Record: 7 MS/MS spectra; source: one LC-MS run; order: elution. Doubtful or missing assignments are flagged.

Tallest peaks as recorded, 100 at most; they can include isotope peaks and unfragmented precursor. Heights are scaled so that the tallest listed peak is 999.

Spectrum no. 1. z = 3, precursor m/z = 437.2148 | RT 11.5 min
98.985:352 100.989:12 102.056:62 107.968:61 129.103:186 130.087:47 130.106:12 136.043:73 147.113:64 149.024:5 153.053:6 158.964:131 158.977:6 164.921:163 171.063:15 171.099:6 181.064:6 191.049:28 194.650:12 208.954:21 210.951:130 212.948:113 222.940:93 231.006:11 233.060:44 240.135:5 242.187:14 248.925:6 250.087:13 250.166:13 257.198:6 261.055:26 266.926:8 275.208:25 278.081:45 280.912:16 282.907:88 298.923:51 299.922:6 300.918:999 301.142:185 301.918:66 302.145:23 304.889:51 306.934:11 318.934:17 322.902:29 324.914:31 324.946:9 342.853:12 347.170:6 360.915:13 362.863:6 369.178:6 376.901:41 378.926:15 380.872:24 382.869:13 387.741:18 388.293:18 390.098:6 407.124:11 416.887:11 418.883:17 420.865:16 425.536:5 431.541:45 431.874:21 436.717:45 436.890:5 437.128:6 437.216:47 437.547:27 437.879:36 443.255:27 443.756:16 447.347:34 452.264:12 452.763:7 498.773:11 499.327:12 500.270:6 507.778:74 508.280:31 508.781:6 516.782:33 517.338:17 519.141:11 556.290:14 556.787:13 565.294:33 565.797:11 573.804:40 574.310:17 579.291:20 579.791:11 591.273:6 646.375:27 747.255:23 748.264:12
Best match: M(diox)NEEKEELKK
Match confidence: 90%
PTMs: dioxidation on M1
Molecular formula: C53H92N14O22S
From protein: TNFAIP3-interacting protein 1 (TNIP1, Q15025)
Measured neutral mass: 1308.623 Da
Marked peaks: y1 147.11, y2 275.21, y3 388.29, y3^2 194.65, y4 517.34, y5 646.38, y6^2 387.74, y7^2 452.26, y8^2 516.78, y9^2 573.80, y9^3 382.87, b2 278.08, b3 407.12, y1-18 129.10, y1-17 130.09, y2-18 257.20, y4-18 499.33, y4-18^2 250.17, y7-18^2 443.26, y8-18^2 507.78, y9-17^2 565.29, b2-17 261.06, b3-17 390.10, b4-17 519.14, a1 136.04, a2 250.09, precursor-17^3 431.54, precursor^3 437.22, immonium E 102.06, y1-18+i 130.11, precursor-17^3+i 431.87, precursor^3+i 437.55, precursor^3+2i 437.88, y7-18^2+i 443.76, y7^2+i 452.76, y8-18^2+i 508.28, y8-18^2+2i 508.78, y9-17^2+i 565.80, y9^2+i 574.31

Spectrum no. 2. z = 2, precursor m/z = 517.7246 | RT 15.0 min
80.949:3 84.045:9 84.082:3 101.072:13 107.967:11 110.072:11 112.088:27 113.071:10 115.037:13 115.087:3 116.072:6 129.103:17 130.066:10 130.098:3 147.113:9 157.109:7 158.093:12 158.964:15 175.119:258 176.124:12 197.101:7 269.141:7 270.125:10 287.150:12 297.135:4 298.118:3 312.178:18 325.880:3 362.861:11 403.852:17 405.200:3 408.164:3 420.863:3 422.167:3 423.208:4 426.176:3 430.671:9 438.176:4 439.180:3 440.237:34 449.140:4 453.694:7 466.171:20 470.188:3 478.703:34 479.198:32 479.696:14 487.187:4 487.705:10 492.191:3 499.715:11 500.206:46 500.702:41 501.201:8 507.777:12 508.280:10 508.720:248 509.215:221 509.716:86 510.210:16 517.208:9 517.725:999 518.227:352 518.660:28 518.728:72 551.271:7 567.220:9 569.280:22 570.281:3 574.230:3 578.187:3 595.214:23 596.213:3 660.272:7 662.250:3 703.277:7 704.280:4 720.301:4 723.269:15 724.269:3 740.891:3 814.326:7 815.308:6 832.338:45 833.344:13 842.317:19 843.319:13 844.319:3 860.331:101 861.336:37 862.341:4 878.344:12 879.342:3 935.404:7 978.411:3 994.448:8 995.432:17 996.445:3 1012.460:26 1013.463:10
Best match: QWEEQHR plus a sodium ion in place of a proton (+21.982 Da), site not determined
Match confidence: 90%
From protein: E3 ubiquitin-protein ligase RNF31 (RNF31, Q96EP0)
Measured neutral mass: 1033.435 Da
Marked peaks: y1 175.12, y2 312.18, y3 440.24, y4 569.28, y5 720.30, y6^2 453.69, b3 466.17, b4 595.21, b5 723.27, b6 860.33, b6^2 430.67, y1-18 157.11, y1-17 158.09, y3-17 423.21, y4-18 551.27, y5-17 703.28, b2-18 297.14, b2-17 298.12, b3-17 449.14, b4-17 578.19, b6-18 842.32, a1 101.07, a2 287.15, a3 438.18, a4 567.22, a6 832.34, precursor-18^2 508.72, precursor-17^2 509.22, precursor^2 517.73, immonium E-18 84.05, immonium H 110.07, immonium R-17 112.09, y1+i 176.12, a3+i 439.18, precursor-17^2+i 509.72, precursor^2+i 518.23, precursor^2+2i 518.73, y4+i 570.28, b4+i 596.21, y5-17+i 704.28, b5+i 724.27, a6+i 833.34, b6-18+i 843.32, b6-18+2i 844.32, b6+i 861.34, b6+2i 862.34

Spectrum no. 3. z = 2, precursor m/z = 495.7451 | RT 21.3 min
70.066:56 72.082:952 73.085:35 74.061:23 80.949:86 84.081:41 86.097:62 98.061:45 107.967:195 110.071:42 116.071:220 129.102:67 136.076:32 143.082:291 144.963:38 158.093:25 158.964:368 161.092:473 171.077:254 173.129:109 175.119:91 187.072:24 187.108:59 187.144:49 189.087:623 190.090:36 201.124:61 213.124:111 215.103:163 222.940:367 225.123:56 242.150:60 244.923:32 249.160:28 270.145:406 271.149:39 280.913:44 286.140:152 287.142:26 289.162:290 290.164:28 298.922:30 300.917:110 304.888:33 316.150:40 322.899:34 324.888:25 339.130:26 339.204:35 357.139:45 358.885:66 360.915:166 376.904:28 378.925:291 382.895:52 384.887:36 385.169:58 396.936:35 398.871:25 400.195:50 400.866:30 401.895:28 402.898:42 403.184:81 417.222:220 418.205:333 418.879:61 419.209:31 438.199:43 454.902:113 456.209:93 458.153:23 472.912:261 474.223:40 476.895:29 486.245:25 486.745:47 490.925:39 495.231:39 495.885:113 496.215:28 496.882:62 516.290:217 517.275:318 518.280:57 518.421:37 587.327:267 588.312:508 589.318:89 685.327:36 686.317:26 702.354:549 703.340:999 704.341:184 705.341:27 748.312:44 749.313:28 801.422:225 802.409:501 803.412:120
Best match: STVDAVQ(deam)GGR
Match confidence: 98%
PTMs: deamidation on Q7
Molecular formula: C39H67N13O17
From protein: E3 ubiquitin-protein ligase RNF31 (RNF31, Q96EP0)
Measured neutral mass: 989.476 Da
Marked peaks: y1 175.12, y3 289.16, y4 418.21, y5 517.28, y6 588.31, y7 703.34, y8 802.41, b2 189.09, b4 403.18, b5 474.22, y1-17 158.09, y4-18 400.20, y7-18 685.33, y7-17 686.32, b2-18 171.08, b3-18 270.15, b4-18 385.17, b5-18 456.21, a2 161.09, precursor-18^2 486.75, int. TV-28 173.13, int. DA 187.07, int. VD-28 187.11, int. TV 201.12, int. VD 215.10, int. VDA 286.14, int. TVD 316.15, immonium V 72.08, immonium T 74.06, immonium V+i 73.09, b2+i 190.09, b3-18+i 271.15, int. VDA+i 287.14, y3+i 290.16, y4+i 419.21, y5+i 518.28, y6+i 589.32, y7+i 704.34, y7+2i 705.34, y8+i 803.41

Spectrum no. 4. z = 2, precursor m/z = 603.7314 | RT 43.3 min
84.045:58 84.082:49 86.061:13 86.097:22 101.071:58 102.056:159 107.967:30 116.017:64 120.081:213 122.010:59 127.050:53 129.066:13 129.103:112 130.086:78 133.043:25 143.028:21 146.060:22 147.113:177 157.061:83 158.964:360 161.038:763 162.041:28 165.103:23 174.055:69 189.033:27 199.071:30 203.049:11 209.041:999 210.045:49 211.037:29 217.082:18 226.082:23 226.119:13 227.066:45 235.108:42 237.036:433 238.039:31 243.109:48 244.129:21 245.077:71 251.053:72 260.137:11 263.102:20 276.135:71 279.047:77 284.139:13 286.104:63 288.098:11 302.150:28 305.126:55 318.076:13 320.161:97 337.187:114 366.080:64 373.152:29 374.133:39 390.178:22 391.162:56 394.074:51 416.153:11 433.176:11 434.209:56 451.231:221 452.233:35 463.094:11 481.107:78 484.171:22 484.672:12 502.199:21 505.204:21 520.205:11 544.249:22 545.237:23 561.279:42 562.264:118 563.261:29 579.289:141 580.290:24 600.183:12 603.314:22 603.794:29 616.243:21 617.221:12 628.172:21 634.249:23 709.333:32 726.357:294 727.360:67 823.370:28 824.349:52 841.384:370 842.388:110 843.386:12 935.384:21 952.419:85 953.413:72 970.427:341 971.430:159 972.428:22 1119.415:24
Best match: SC[+45.9877]EDFQNW[+3.9949]K
Match confidence: 40%
Measured neutral mass: 1205.448 Da
Marked peaks: y1 147.11, y2 337.19, y3 451.23, y4 579.29, y5 726.36, y6 841.38, y7 970.43, y8 1119.42, b2 237.04, b3 366.08, b4 481.11, b5 628.17, y1-18 129.10, y1-17 130.09, y2-17 320.16, y4-18 561.28, y4-17 562.26, y5-17 709.33, y6-18 823.37, y7-18 952.42, b4-18 463.09, a2 209.04, a5 600.18, int. ED-28 217.08, int. ED-18 227.07, int. DF-28 235.11, int. QN 243.11, int. ED 245.08, int. C[+45.9877]E-28 251.05, int. DF 263.10, int. FQ 276.14, int. C[+45.9877]E 279.05, int. NW[+3.9949] 305.13, int. FQN 390.18, int. DFQ 391.16, int. C[+45.9877]ED 394.07, int. DFQN 505.20, int. EDFQ 520.21, immonium E-18 84.05, immonium K-17 84.08, immonium Q 101.07, immonium E 102.06, immonium F 120.08, a2+i 210.05, b2+i 238.04, y3+i 452.23, y4+i 580.29, y5+i 727.36, y6+i 842.39, y6+2i 843.39, y7+i 971.43, y7+2i 972.43

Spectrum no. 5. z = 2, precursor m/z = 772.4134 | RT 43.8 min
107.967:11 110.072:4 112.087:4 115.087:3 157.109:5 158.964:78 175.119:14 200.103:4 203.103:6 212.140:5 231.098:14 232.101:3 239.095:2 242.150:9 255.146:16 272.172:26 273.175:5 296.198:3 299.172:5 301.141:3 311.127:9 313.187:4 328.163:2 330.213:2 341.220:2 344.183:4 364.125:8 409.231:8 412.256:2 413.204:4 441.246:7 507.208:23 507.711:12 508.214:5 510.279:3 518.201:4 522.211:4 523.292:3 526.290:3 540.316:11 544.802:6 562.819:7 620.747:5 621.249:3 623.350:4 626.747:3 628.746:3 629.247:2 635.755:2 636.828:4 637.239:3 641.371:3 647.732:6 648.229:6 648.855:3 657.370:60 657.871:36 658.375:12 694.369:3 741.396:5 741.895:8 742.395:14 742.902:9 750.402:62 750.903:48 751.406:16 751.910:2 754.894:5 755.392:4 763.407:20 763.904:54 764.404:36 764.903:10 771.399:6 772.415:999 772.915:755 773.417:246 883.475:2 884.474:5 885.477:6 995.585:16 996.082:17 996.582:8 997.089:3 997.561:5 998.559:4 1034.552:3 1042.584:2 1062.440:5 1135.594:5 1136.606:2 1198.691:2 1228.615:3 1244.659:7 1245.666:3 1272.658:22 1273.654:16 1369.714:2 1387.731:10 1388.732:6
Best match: no reliable match
Measured neutral mass: 1542.812 Da

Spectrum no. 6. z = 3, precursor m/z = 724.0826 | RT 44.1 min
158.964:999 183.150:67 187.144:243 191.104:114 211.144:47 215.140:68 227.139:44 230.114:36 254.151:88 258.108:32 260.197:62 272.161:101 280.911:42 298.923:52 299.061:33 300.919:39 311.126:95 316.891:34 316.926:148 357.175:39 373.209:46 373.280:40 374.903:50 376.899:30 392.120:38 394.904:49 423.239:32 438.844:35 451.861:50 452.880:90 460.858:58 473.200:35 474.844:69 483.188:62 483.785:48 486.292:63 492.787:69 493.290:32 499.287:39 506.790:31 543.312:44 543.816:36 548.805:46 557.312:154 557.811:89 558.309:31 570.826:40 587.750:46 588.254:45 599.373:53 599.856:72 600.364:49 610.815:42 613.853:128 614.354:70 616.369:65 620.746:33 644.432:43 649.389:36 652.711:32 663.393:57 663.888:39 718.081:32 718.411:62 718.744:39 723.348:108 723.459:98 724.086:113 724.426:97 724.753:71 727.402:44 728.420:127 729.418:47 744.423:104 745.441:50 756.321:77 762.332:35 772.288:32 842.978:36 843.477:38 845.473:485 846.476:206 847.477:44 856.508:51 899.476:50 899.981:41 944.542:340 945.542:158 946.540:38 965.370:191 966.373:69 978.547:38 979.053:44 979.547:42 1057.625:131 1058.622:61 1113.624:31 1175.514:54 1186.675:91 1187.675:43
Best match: unknown
Measured neutral mass: 2169.226 Da

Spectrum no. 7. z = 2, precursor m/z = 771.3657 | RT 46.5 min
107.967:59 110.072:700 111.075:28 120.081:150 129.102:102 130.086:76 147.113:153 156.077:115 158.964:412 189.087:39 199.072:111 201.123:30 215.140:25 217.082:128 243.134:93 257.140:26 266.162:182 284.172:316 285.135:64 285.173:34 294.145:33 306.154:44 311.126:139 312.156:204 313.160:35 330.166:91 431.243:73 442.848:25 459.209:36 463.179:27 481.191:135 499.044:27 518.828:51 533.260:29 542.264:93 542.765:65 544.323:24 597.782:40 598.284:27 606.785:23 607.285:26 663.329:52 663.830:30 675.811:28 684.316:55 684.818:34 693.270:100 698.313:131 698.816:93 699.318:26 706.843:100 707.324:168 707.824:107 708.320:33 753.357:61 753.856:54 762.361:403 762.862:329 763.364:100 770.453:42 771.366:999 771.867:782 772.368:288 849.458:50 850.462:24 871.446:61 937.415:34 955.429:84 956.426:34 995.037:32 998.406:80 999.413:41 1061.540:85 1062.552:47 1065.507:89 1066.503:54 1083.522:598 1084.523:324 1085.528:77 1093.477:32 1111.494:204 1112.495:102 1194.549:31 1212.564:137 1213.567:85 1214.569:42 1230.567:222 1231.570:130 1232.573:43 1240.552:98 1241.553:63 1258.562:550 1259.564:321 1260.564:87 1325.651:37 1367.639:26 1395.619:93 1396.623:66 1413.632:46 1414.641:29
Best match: ESLEPDAYALFHK with a sodium ion in place of a proton (+21.982 Da); the site is not settled
Match confidence: 90%
From protein: E3 ubiquitin-protein ligase RNF31 (RNF31, Q96EP0)
Measured neutral mass: 1540.717 Da
Marked peaks: y1 147.11, y2 284.17, y3 431.24, y4 544.32, y7 849.46, y9 1083.52, y9^2 542.26, y10 1212.56, y10^2 606.79, y11 1325.65, y11^2 663.33, y12^2 706.84, b2 217.08, b3 330.17, b4 459.21, b6 693.27, b9 998.41, b10 1111.49, b11 1258.56, b12 1395.62, b12^2 698.31, y1-18 129.10, y1-17 130.09, y2-18 266.16, y9-18 1065.51, y9-18^2 533.26, y10-18 1194.55, y10-18^2 597.78, b2-18 199.07, b3-18 312.16, b10-18 1093.48, b11-18 1240.55, a2 189.09, a11 1230.57, precursor-18^2 762.36, precursor^2 771.37, int. SL 201.12, int. LE-28 215.14, int. LE 243.13, int. FH-28 257.14, int. FH 285.14, immonium H 110.07, immonium F 120.08, immonium H+i 111.08, y2+i 285.17, b3-18+i 313.16, y9^2+i 542.77, y10-18^2+i 598.28, y10^2+i 607.29, y11^2+i 663.83, b12^2+i 698.82, b12^2+2i 699.32, precursor-18^2+i 762.86, precursor-18^2+2i 763.36, precursor^2+i 771.87, precursor^2+2i 772.37, y7+i 850.46, b9+i 999.41, y9-18+i 1066.50, y9+i 1084.52, y9+2i 1085.53, b10+i 1112.50, y10+i 1213.57, y10+2i 1214.57, a11+i 1231.57, a11+2i 1232.57, b11-18+i 1241.55, b11+i 1259.56, b11+2i 1260.56, b12+i 1396.62

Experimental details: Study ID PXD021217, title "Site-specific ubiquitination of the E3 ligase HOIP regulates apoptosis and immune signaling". organism=Homo sapiens. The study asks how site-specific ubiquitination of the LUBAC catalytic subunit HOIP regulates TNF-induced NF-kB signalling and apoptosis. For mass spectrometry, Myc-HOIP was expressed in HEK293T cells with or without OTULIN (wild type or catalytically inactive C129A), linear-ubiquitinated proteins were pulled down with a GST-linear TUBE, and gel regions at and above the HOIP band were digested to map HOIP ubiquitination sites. Experimental condition: strain: HEK293T; material: cells; extract: GST-linear TUBE pulldown, in-gel tryptic digest. Peptides were produced with trypsin as the protease. Instrument: Q Exactive, HCD.